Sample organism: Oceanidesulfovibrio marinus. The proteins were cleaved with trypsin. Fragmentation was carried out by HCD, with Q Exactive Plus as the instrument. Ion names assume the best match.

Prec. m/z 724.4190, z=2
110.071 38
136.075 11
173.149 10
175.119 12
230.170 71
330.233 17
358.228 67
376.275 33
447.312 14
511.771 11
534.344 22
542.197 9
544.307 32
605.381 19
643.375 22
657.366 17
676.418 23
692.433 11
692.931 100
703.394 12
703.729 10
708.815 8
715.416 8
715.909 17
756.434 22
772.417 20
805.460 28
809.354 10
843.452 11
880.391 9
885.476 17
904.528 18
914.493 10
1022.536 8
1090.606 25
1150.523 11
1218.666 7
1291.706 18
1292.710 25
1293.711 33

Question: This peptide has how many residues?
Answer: Number of residues: 9.

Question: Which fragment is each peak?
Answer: intact tag 230.170; a1 330.233; b1 358.228; y1 376.275; y2 447.312; y3 534.344; b2 544.307; y4 605.381; b3 643.375; y5 676.418; p-18^2+ 715.416; p-17^2+ 715.909; b4 772.417; y6 805.460; b5 843.452; y7 904.528; b6 914.493; y8 1090.606

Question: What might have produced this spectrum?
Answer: (tmt)-QWVEAASAK(tmt) - almost certain